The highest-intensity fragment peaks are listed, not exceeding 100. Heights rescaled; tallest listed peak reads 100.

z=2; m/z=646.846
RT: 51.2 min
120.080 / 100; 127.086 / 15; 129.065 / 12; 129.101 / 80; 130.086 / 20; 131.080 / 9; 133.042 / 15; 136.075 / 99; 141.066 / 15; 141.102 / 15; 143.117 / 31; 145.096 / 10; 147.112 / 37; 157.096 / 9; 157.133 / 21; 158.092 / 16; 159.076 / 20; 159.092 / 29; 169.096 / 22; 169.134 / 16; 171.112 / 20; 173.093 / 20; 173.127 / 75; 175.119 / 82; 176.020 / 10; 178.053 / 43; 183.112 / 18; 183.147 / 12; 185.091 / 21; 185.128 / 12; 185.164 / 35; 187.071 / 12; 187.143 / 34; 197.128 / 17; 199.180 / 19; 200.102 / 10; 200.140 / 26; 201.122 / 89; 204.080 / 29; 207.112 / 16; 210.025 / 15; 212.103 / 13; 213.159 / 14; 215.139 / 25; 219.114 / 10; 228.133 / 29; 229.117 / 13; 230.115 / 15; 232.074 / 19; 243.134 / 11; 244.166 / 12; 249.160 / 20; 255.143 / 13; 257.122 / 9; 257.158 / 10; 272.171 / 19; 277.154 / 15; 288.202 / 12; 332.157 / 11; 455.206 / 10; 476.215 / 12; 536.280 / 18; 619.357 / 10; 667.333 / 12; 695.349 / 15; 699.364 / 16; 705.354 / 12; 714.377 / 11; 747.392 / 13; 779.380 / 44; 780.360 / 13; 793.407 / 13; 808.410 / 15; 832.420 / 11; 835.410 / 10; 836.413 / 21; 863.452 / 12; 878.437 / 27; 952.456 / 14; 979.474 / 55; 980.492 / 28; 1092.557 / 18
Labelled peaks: imm Y at 136.08; y1-NH3+ at 158.09; a2+ at 173.13; y1+ at 175.12; b2-H2O+ at 183.11; b2+ at 201.12; y2-NH3+ at 255.14; y2+ at 272.17; y4+ at 536.28; y6+ at 779.38; y7+ at 878.44; y8+ at 979.47; y9+ at 1092.56
Assignment: SLLTVQDYTPR
How sure: high
PTMs: none
Theoretical neutral mass: 1291.6772 Da
Share of listed intensity explained: 30%
Bond coverage: 7 of 10
Observed mass: 1291.677 Da
Stretches of unproven order: S1-L2, Q6-D7, Y8-T9

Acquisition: Sample details: material: tomb wall material. Enzyme used for proteolysis: trypsin. Source instrument: Orbitrap Exploris 480.